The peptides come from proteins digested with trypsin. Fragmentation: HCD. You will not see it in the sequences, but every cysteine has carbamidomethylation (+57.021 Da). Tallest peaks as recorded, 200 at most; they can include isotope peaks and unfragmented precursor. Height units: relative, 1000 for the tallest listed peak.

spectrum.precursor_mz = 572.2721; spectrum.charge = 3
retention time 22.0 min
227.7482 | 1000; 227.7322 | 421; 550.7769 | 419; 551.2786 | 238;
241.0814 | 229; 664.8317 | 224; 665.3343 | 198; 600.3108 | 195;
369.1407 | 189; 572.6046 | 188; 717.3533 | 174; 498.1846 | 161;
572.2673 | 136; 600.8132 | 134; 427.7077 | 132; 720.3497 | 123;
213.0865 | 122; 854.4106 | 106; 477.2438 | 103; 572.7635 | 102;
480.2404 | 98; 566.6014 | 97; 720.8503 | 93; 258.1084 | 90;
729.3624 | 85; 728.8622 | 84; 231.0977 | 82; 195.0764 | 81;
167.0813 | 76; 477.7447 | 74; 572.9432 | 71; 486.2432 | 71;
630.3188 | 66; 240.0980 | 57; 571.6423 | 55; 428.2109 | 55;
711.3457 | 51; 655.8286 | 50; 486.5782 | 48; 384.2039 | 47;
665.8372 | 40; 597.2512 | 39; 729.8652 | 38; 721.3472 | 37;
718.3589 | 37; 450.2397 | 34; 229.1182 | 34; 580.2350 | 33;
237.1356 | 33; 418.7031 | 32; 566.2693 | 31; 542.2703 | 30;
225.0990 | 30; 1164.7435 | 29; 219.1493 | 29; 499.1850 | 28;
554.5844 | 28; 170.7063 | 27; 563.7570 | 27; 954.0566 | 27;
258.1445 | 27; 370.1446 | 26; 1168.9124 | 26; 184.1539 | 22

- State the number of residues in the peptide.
  Number of residues: 15.

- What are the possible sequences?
  EEQEVFVHSGPNSQK, 0.99

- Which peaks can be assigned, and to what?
  550.7769 [y10++], 551.2786 [y10++ isotope], 241.0814 [b2-H2O+], 664.8317 [y12++], 665.3343 [y12++ isotope], 600.3108 [y11++], 369.1407 [b3-H2O+], 572.6046 [parent+++ isotope], 717.3533 [y7+], 498.1846 [b4-H2O+], 572.2673 [parent+++], 600.8132 [y11++ isotope], 427.7077 [y8++], 720.3497 [y13-NH3++], 854.4106 [y8+], 477.2438 [y9++], 566.6014 [parent-NH3+++], 720.8503 [y13-NH3++ isotope], 258.1084 [int EQ], 729.3624 [y13++ isotope], 728.8622 [y13++], 231.0977 [a2+], 477.7447 [y9++ isotope], 572.9432 [parent+++ 2nd isotope], 486.2432 [y13+++], 630.3188 [y6+], 240.0980 [int EQ-H2O], 428.2109 [y8++ isotope], 655.8286 [y12-H2O++], 486.5782 [y13+++ isotope], 384.2039 [int FVH], 665.8372 [y12++ 2nd isotope], 597.2512 [b5-H2O+], 729.8652 [y13++ 2nd isotope], 721.3472 [y13-NH3++ 2nd isotope], 718.3589 [y7+ isotope], 229.1182 [int EV], 237.1356 [int VH], 418.7031 [y8-H2O++], 566.2693 [parent-H2O+++], 225.0990 [int HS], 499.1850 [b4-H2O+ isotope], 258.1445 [y2-NH3+], 370.1446 [b3-H2O+ isotope]